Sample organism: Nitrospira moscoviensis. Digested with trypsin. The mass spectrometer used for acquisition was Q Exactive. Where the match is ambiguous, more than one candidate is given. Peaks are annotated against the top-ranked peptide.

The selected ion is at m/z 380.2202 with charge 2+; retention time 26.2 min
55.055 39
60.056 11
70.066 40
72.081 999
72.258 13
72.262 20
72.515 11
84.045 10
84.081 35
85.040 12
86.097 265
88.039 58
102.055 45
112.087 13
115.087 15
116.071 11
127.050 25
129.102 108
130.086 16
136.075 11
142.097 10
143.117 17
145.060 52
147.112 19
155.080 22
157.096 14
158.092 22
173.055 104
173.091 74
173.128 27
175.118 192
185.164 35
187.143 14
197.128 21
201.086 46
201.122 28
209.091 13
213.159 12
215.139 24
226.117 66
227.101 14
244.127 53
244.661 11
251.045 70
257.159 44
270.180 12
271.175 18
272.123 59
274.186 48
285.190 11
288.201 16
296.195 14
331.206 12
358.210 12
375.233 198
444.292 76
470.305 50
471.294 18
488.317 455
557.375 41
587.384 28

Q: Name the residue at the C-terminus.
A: Arginine, R.

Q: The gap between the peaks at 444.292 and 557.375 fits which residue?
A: That is a gap of 113.083, so it matches leucine or isoleucine (L/I) (residue mass 113.084).

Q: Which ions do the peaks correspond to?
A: 175.118 y1 | 288.201 y2 | 444.292 y4 | 557.375 y5 | 158.092 y1-NH3 | 271.175 y2-NH3 | 129.102 internal GV-CO | 157.096 internal GV | 185.164 internal VI-CO | 213.159 internal VI | 270.180 internal LGV | 72.081 V immonium | 86.097 L/I immonium | 88.039 D immonium | 112.087 R-NH3 immonium

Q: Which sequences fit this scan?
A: SDLGVIR (prob. 0.90)

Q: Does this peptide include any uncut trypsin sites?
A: None.